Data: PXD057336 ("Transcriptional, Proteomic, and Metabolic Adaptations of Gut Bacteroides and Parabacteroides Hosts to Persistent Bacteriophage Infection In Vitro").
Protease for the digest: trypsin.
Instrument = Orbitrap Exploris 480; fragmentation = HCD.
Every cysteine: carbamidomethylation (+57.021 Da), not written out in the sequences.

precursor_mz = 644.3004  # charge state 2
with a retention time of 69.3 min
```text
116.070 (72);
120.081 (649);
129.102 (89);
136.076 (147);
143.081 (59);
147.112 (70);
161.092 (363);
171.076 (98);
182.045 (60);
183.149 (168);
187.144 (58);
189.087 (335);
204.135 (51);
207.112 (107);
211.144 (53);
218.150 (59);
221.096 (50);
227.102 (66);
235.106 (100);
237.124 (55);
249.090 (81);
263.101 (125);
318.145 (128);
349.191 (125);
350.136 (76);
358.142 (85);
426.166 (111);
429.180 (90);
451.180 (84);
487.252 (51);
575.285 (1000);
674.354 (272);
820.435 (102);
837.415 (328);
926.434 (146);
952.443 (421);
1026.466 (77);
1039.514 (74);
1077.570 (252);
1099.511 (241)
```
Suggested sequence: TSFDYVPEMAK
Conf.: confident
Theoretical neutral mass: 1286.5853 Da; Precursor mass error: +0.7 ppm; Intensity explained: 79%; Bonds covered: 8 of 10; Precursor neutral mass: 1286.586 Da
Explained peaks: 120.081 immonium F, 129.102 y1-H2O+, 136.076 immonium Y, 147.112 y1+, 161.092 a2+, 171.076 b2-H2O+, 189.087 b2+, 207.112 int. SF-CO, 218.150 y2+, 227.102 int. PE, 235.106 int. SF, 263.101 int. FD, 318.145 b3-H2O+, 349.191 y3+, 350.136 int. SFD, 358.142 int. PEM, 426.166 int. FDY, 429.180 int. PEMA, 451.180 b4+, 575.285 y5+, 674.354 y6+, 837.415 y7+, 952.443 y8+, 1099.511 y9+